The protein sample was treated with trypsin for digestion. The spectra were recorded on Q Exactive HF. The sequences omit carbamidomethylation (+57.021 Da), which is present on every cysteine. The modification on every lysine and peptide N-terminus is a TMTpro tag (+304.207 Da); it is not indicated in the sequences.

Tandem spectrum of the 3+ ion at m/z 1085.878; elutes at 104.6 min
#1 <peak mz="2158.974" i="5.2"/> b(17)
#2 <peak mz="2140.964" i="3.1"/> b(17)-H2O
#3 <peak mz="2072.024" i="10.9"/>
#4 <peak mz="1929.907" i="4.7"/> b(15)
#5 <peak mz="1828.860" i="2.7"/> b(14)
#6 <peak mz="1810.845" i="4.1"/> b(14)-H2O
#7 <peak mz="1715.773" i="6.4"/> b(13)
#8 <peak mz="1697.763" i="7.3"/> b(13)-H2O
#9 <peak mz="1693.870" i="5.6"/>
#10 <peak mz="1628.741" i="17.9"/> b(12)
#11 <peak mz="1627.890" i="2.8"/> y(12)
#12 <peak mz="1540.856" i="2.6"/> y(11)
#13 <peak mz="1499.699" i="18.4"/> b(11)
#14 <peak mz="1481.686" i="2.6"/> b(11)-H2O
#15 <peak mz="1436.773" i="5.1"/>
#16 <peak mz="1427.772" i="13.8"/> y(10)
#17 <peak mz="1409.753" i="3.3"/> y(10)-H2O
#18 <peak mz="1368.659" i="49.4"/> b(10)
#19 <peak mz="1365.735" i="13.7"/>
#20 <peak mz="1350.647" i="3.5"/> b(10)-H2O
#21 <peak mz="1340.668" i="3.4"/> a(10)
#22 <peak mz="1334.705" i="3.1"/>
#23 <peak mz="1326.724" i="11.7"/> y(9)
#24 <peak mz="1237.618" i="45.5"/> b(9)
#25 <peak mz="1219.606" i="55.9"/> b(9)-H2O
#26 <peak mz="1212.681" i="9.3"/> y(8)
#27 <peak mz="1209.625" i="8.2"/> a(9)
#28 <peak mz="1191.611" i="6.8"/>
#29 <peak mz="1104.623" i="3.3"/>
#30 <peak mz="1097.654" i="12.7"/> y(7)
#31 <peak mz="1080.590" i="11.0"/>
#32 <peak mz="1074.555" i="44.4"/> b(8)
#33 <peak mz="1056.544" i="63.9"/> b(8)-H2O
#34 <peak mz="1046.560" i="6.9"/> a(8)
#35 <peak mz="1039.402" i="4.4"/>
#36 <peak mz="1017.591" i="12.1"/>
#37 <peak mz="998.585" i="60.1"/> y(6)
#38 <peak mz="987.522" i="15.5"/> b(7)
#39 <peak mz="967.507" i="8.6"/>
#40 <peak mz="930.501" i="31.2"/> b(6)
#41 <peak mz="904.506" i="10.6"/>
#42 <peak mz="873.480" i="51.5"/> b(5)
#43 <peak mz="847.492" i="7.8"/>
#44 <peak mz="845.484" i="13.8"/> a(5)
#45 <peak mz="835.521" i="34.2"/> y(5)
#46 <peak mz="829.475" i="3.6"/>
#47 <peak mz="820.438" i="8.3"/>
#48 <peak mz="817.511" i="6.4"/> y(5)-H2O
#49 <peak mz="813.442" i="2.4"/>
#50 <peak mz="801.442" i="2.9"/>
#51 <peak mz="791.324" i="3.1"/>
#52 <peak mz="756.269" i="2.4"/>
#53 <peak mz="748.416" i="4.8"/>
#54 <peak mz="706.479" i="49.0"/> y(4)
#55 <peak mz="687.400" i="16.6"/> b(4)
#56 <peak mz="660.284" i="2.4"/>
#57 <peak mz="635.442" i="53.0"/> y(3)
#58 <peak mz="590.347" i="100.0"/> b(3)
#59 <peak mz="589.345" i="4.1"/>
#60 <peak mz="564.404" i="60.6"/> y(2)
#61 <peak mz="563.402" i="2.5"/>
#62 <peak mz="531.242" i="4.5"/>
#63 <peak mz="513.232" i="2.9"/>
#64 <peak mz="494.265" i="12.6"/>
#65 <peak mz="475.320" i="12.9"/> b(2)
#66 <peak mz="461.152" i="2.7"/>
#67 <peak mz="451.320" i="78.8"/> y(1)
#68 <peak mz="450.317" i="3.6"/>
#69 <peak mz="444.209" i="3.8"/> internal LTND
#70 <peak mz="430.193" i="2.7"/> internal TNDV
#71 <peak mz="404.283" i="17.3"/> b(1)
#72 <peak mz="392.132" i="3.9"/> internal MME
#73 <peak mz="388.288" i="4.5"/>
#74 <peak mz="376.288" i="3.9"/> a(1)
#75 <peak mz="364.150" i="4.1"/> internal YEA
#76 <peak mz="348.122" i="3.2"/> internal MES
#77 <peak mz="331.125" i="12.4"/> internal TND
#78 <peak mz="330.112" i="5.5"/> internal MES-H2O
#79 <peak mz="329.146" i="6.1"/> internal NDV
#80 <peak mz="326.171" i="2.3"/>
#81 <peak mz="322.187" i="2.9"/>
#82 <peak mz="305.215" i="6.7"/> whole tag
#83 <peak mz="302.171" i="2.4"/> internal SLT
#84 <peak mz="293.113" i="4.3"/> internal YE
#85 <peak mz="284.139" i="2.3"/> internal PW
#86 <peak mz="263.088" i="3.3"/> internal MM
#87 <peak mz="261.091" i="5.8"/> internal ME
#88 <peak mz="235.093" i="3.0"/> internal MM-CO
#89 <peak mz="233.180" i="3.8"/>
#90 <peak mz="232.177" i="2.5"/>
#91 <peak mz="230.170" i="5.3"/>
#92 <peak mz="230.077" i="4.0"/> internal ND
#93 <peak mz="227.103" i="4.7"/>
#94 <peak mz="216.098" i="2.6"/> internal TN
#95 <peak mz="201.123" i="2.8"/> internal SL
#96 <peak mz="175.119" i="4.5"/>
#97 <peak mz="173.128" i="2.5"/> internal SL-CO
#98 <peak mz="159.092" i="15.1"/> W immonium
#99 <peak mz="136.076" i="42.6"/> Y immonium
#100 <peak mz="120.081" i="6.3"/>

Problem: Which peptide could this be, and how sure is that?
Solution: VADPWGGSYMMESLTNDVYEAALK (very strong, 99%)

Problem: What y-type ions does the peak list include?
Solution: y1, y2, y3, y4, y5, y6, y7, y8, y9, y10, y11 and y12.

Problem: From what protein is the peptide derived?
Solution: Methylmalonyl-CoA mutase, mitochondrial (Mmut, D3ZKG1), residues 504 to 527.